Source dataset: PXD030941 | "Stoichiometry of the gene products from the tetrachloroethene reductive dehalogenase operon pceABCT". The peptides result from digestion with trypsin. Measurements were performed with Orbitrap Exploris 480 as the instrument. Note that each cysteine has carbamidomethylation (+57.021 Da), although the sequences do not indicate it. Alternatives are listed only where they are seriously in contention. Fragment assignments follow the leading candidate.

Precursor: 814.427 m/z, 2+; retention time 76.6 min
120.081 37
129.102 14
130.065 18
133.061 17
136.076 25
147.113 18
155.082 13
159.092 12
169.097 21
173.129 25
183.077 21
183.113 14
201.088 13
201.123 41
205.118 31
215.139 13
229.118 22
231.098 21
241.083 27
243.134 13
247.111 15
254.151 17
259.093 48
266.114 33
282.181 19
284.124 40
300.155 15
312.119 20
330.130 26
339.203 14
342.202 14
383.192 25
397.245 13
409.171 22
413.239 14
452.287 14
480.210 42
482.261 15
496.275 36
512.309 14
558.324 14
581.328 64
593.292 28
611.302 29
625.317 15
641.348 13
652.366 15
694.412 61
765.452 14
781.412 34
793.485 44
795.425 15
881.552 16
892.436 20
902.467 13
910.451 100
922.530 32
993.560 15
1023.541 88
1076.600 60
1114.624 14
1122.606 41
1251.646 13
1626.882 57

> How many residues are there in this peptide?
Residues: 16.

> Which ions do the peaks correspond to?
* 205.118 = y2 +VS
* 259.093 = b2 +EE
* 330.130 = b3 +A
* 611.302 = b6 +PAL
* 781.412 = b8 +GL
* 910.451 = b9 +E
* 1023.541 = b10 +I
* 1122.606 = b11 +V
* 1251.646 = b12 +E
* 241.083 = b2-H2O
* 312.119 = b3-H2O
* 409.171 = b4-H2O
* 480.210 = b5-H2O
* 593.292 = b6-H2O
* 892.436 = b9-H2O
* 231.098 = a2
* 282.181 = internal-PAL
* 300.155 = internal-GLE
* 339.203 = internal-PALG
* 342.202 = internal-EIV
* 413.239 = internal-LGLE
* 452.287 = internal-PALGL
* 581.328 = internal-PALGLE

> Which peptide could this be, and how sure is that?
{"EEAPALGLEIVEATVS": "secure"}

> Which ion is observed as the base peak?
The signal at m/z 910.451 is annotated b9: the first 9 residues (EEAPALGLE), charge 1+.

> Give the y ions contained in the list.
y2.

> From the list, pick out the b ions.
b2, b3, b6, b8, b9, b10, b11 and b12.